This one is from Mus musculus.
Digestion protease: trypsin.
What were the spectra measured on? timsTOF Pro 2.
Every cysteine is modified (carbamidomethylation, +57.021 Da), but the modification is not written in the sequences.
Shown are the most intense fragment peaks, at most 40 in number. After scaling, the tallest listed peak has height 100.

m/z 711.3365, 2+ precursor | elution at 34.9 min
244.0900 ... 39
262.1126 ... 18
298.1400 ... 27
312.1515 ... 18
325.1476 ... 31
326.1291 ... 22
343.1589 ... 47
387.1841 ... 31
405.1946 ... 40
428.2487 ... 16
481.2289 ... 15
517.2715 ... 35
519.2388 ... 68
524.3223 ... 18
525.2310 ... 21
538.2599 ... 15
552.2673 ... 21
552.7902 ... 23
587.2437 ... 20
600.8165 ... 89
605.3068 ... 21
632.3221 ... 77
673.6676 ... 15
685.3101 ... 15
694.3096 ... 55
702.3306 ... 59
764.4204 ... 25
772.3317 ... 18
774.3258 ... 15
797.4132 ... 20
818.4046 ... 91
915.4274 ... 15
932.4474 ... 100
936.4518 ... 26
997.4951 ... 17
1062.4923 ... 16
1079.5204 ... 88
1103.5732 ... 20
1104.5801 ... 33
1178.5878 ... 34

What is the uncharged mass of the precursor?
By the relation M = (m/z − 1.00728) × 2, M is 1420.658 Da.

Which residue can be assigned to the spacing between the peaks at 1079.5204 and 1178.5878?
The separation is 99.0674, consistent with valine (V) at residue mass 99.0684.

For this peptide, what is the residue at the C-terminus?
K, that is, lysine.

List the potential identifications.
QDVFNWLNEEK - almost certain, 99%

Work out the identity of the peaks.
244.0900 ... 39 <b2>
262.1126 ... 18 <?>
298.1400 ... 27 <?>
312.1515 ... 18 <?>
325.1476 ... 31 <b3-H2O>
326.1291 ... 22 <b3-NH3>
343.1589 ... 47 <b3>
387.1841 ... 31 <y3-H2O>
405.1946 ... 40 <y3>
428.2487 ... 16 <?>
481.2289 ... 15 <?>
517.2715 ... 35 <?>
519.2388 ... 68 <y4>
524.3223 ... 18 <?>
525.2310 ... 21 <?>
538.2599 ... 15 <?>
552.2673 ... 21 <?>
552.7902 ... 23 <?>
587.2437 ... 20 <b5-NH3>
600.8165 ... 89 <?>
605.3068 ... 21 <?>
632.3221 ... 77 <y5>
673.6676 ... 15 <?>
685.3101 ... 15 <?>
694.3096 ... 55 <?>
702.3306 ... 59 <prec-H2O²⁺>
764.4204 ... 25 <?>
772.3317 ... 18 <b6-H2O>
774.3258 ... 15 <?>
797.4132 ... 20 <?>
818.4046 ... 91 <y6>
915.4274 ... 15 <y7-NH3>
932.4474 ... 100 <y7>
936.4518 ... 26 <?>
997.4951 ... 17 <?>
1062.4923 ... 16 <y8-NH3>
1079.5204 ... 88 <y8>
1103.5732 ... 20 <?>
1104.5801 ... 33 <?>
1178.5878 ... 34 <y9>

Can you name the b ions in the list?
b2 and b3.